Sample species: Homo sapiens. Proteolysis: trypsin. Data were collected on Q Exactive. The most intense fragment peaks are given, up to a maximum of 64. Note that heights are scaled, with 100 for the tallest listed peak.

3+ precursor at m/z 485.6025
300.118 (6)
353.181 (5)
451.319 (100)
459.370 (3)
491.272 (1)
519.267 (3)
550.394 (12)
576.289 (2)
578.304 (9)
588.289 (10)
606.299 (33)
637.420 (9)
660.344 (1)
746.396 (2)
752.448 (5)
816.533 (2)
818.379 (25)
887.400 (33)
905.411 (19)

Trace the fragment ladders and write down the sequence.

The uncharged mass of the precursor at m/z 485.6025 (3+) is 1453.786 Da.

Here is the y series, read from the C-terminus and starting from water plus a proton (19.018):
y1 451.319: +432.301 = K(+304.21)
y3 637.420: +186.101 = maybe S + V; order not shown
y4 752.448: +115.028 = D
Final y -> MH+: 702.34 = a gap, not read here

The b series goes from the N-terminus, and its starting value is a proton (1.007):
b ion 519.267: +518.260 = a gap, not read here
b ion 606.299: +87.032 = S
b ion 818.379: +212.080 = maybe D + P; order not shown
b ion 905.411: +87.032 = S
Taking water and the last b ion from MH+ leaves 531.37 = maybe K(+304.21) + V; order not shown

Joining the ladders at b 606.299 and y 752.448: 97.05 = P
Joining the ladders at b 905.411 and y 451.319: 99.07 = V

Reading, N- to C-terminus: [gap 518.260]SPDSVK[+304.2071] (unresolved stretches are given as masses).

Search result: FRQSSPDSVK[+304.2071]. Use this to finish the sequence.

FRQS weighs 518.260, for the gap of 518.260.
Calculated mass 1453.785 Da; observed 1453.786 Da.

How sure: secure
What each peak is: 451.32 is y1; 637.42 is y3; 752.45 is y4; 519.27 is b4; 606.30 is b5; 818.38 is b7; 905.41 is b8; 588.29 is b5-H2O; 887.40 is b8-H2O; 491.27 is a4; 578.30 is a5; 300.12 is int. SPD